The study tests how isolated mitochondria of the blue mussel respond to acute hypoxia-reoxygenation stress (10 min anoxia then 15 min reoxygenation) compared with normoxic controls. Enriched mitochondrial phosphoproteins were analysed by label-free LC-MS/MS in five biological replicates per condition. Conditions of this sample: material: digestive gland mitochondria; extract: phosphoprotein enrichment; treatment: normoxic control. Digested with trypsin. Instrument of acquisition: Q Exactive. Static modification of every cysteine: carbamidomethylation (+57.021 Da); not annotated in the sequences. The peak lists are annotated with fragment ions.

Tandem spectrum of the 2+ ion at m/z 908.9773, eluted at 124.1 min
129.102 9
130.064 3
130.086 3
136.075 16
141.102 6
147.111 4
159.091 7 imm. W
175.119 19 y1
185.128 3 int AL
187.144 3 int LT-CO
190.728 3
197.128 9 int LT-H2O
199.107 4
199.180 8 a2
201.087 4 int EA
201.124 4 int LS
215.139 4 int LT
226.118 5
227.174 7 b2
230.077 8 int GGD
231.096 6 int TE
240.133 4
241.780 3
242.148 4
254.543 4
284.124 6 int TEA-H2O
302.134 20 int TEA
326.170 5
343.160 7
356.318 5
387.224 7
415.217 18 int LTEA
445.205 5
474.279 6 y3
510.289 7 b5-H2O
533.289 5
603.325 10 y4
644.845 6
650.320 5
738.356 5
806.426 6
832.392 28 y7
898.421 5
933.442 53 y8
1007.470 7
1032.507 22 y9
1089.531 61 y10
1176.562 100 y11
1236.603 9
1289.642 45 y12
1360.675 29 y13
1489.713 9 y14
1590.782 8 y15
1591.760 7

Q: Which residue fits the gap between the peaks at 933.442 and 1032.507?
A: The gap is 99.065, which matches valine (V), residue mass 99.068.

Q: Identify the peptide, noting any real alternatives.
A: ILTEALSGVTGGDELWR, 99%

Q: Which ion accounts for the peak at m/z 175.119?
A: m/z 175.119 is y1: the last residue (R), charge 1+.

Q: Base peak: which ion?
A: m/z 1176.562 = y11; the last 11 residues (SGVTGGDELWR), charge 1+.

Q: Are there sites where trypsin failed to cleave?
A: No.

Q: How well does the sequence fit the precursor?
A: Expected m/z 908.9756; deviation +1.9 ppm.